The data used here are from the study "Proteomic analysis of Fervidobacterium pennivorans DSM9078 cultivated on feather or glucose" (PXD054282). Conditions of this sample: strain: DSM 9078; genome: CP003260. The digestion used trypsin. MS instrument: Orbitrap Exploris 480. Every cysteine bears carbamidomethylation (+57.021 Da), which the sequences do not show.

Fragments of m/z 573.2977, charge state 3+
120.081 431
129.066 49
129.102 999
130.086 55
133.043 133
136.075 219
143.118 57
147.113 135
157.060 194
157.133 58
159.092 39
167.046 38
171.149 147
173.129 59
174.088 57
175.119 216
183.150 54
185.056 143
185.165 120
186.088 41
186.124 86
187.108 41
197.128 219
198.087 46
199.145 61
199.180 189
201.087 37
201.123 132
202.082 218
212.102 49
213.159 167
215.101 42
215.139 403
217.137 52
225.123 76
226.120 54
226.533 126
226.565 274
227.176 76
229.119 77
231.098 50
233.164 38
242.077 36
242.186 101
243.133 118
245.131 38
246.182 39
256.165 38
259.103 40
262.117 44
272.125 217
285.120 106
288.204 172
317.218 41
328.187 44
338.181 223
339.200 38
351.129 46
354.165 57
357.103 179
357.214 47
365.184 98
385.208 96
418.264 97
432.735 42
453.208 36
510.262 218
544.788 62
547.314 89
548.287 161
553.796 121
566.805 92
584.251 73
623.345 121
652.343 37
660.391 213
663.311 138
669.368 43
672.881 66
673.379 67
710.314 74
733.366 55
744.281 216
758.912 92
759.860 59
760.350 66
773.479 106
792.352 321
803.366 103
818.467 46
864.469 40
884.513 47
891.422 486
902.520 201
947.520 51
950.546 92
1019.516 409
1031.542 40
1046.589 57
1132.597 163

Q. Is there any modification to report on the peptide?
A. Negative.

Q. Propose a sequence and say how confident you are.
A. SNGDVLIKVEDMEIR - 99%

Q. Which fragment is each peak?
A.
891.422: y7
1019.516: y8
792.352: y6
202.082: b2
510.262: y8^2+
272.125: internal GDV
175.119: y1
357.103: b4-NH3
288.204: y2
1132.597: y9
548.287: y4
185.056: b2-NH3
663.311: y5
623.345: y10^2+
385.208: internal GDVL
566.805: y9^2+
758.912: y13^2+
673.379: y11^2+ isotope
672.881: y11^2+
174.088: a2
357.214: internal KVE
328.187: internal DVL
259.103: b3
339.200: internal KVE-H2O
242.077: b3-NH3

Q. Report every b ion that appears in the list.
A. b2 and b3.